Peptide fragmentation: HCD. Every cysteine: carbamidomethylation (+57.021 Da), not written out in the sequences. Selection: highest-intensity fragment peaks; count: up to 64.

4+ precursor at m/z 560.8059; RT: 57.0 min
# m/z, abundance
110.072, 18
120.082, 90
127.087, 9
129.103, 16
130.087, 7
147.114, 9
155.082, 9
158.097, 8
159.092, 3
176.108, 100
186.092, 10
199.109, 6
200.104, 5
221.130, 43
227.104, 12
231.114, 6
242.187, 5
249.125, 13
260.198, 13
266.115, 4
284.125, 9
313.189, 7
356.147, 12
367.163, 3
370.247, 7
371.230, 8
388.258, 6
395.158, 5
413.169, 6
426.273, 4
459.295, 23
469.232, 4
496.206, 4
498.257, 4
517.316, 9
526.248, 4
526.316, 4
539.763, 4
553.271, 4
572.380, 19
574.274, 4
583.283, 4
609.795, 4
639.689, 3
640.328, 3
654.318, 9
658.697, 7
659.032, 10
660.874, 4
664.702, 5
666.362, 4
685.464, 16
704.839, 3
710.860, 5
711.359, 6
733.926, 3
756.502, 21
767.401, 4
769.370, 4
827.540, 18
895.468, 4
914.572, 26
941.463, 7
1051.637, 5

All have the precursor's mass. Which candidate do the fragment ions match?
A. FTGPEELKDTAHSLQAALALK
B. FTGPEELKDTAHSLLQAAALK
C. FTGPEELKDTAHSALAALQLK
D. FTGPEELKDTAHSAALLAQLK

D fits best. Number of matched b and y ions: 9 for A, 9 for B, 12 for C and 14 for D.

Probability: 99%
Annotation:
* 110.072 = imm H
* 120.082 = imm F
* 127.087 = int. GP-CO
* 129.103 = y1-H2O
* 130.087 = y1-NH3
* 147.114 = y1
* 155.082 = int. GP
* 199.109 = int. PE-CO
* 200.104 = int. AQ
* 221.130 = a2
* 227.104 = int. PE
* 231.114 = b2-H2O
* 242.187 = y2-H2O
* 249.125 = b2
* 260.198 = y2
* 266.115 = int. GPE-H2O
* 284.125 = int. GPE
* 313.189 = int. LAQ
* 356.147 = int. PEE
* 370.247 = y3-H2O
* 371.230 = y3-NH3
* 388.258 = y3
* 413.169 = int. GPEE
* 426.273 = int. LLAQ
* 459.295 = y4
* 469.232 = int. PEEL
* 517.316 = y10-H2O++
* 526.316 = y10++
* 572.380 = y5
* 660.874 = y13-H2O++
* 664.702 = y19+++
* 685.464 = y6
* 733.926 = y14++
* 756.502 = y7
* 769.370 = b15-H2O++
* 827.540 = y8
* 914.572 = y9
* 1051.637 = y10